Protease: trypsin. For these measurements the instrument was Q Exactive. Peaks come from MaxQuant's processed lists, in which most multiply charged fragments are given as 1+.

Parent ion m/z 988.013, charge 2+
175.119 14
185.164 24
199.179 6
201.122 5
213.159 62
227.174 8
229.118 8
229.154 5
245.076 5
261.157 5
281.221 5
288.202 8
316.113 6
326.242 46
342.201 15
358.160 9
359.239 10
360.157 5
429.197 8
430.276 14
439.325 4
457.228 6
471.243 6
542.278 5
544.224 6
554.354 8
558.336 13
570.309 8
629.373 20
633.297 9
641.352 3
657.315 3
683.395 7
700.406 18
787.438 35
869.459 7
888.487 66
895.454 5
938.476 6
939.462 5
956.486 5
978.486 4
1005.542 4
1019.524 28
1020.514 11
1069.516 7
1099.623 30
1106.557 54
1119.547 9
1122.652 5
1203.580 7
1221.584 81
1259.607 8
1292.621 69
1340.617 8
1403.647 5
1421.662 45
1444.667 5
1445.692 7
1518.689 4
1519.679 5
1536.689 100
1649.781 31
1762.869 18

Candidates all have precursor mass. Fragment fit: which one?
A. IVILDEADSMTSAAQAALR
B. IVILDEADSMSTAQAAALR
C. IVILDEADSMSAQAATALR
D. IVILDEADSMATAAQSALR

A, IVILDEADSMTSAAQAALR. The b and y ions that match come to 24 for A, 22 for B, 19 for C and 20 for D.

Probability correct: 99%
Annotated peaks:
175.119 y1
185.164 a2
199.179 internal-IL-CO
201.122 internal-LD-CO
213.159 b2
227.174 internal-IL
229.118 internal-LD
245.076 internal-DE
288.202 y2
316.113 internal-DEA
326.242 b3
342.201 internal-ILD
358.160 internal-LDE
359.239 y3
429.197 internal-LDEA
430.276 y4
439.325 b4
471.243 internal-ILDE
554.354 b5
558.336 y5
629.373 y6
683.395 b6
700.406 y7
787.438 y8
869.459 b8
888.487 y9
938.476 b9-H2O
956.486 b9
1019.524 y10
1069.516 b10-H2O
1106.557 y11
1203.580 y12-H2O
1221.584 y12
1292.621 y13
1403.647 y14-H2O
1421.662 y14
1518.689 y15-H2O
1536.689 y15
1649.781 y16
1762.869 y17